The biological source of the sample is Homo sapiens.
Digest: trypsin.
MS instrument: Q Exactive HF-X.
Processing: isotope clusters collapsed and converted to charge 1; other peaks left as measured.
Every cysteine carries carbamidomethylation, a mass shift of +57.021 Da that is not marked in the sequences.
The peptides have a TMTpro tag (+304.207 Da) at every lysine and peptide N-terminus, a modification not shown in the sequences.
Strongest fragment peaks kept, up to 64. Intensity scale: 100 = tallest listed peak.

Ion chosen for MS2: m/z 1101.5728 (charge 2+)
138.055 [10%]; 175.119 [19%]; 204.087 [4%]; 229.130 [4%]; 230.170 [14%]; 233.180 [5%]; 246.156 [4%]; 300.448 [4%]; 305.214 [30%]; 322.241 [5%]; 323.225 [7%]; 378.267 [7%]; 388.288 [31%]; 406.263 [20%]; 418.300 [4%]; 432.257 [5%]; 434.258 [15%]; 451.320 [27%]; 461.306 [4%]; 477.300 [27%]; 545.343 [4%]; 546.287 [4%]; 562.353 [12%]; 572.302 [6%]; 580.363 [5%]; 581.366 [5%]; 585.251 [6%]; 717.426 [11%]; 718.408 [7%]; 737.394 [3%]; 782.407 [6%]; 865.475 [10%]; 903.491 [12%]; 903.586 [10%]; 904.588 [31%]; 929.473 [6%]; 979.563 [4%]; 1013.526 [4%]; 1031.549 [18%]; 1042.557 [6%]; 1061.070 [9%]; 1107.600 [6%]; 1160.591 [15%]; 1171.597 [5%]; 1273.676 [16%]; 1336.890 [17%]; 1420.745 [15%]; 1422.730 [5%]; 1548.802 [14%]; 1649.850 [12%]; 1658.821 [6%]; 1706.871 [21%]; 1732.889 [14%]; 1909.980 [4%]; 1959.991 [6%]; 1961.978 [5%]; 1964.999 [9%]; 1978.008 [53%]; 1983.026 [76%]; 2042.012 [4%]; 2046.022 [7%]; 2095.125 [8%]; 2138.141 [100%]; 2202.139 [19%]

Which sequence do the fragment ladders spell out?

Precursor neutral mass is 2201.131 Da (m/z 1101.5728, charge state 2+).

We read the y series from the C-terminus, starting from water plus a proton (19.018):
y1 175.119: +156.101 = R
y2 246.156: +71.037 = A
y4 432.257: +186.101 = a gap that could be S + V
y5 545.343: +113.086 = L/I
y7 717.426: +172.083 = a gap that could be A + T
y ion 903.491: +186.065 = a gap that could be W, or A + D, or E + G
y ion 1031.549: +128.058 = Q
y ion 1160.591: +129.042 = E
y ion 1273.676: +113.085 = L/I
y ion 1420.745: +147.069 = F
y ion 1548.802: +128.057 = Q
y ion 1649.850: +101.048 = T
MH+ minus the last y ion: 552.29 = a gap that could be M(+15.99) + T, after taking off the terminal +304.21

b ions in order from the N-terminus, measured from a proton (1.007):
b1 406.263: +405.256 = T with the terminal +304.21
b ion 782.407: +376.144 = residues not identified by this step
b ion 929.473: +147.066 = F
b ion 1042.557: +113.084 = L/I
b ion 1171.597: +129.040 = E

The complement of y 1649.850 lies 147.03 from b 406.263: M(+15.99)

These singly charged ions give only part of the sequence: TM[+15.9949]TQFLEQ{186.065}{172.083}L{186.101}AR. I and L are not distinguished.

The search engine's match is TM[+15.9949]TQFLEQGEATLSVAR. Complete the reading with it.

GE accounts for the 186.065 gap (calc. 186.064).
AT accounts for the 172.083 gap (calc. 172.085).
SV accounts for the 186.101 gap (calc. 186.100).
Its calculated mass is 2201.132 Da, and the precursor gives 2201.131.

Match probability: 99%
Ions assigned:
  305.214 tag ion
  406.263 b1
  2202.139 p
  175.119 y1
  1031.549 y10
  1273.676 y12
  1420.745 y13
  1160.591 y11
  1732.889 y16-CH4SO
  1548.802 y14
  903.491 y9
  1649.850 y15
  717.426 y7
  865.475 b5-CH4SO
  718.408 b4-CH4SO
  378.267 a1
  929.473 b5
  1042.557 b6
  1107.600 b7-CH4SO
  782.407 b4
  432.257 y4
  1171.597 b7
  246.156 y2
  229.130 y2-NH3
  545.343 y5